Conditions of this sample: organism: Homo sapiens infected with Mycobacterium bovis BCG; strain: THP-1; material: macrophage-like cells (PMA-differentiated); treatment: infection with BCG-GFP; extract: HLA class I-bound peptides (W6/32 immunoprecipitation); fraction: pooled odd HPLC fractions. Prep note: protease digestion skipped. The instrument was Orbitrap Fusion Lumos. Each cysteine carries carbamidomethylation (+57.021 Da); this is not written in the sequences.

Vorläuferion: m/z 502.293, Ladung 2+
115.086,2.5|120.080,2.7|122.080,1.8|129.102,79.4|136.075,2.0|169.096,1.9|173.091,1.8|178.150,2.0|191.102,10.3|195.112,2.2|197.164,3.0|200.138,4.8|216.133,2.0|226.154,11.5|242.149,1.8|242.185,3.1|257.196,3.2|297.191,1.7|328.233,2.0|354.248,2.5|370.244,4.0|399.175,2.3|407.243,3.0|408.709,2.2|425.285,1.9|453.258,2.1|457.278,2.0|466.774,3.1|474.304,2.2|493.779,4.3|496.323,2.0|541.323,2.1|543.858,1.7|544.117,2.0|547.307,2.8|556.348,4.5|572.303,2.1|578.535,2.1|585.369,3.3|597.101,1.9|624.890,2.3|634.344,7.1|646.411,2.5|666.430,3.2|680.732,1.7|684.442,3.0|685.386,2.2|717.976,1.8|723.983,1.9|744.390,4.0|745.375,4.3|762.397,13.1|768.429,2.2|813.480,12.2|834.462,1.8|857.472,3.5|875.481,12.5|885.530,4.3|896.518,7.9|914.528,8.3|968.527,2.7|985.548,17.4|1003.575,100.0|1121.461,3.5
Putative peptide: KLQSKVETA (99%)
Theoretical neutral mass: 1002.5710 Da; Bonds covered: 8 of 8; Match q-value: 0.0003; Protein: E3 ubiquitin-protein ligase BRE1A (RNF20, Q5VTR2); Position in protein: 252-260; Order not shown by the fragments: none
Peaks accounted for: 173.09 y2-H2O, 191.10 y2, 242.19 b2, 370.24 b3, 407.24 b7++, 457.28 b4, 493.78 precursor-NH3++, 547.31 y5, 585.37 b5, 634.34 y6, 666.43 b6-H2O, 684.44 b6, 744.39 y7-H2O, 745.38 y7-NH3, 762.40 y7, 813.48 b7, 857.47 y8-H2O, 875.48 y8, 896.52 b8-H2O, 914.53 b8, 1003.58 precursor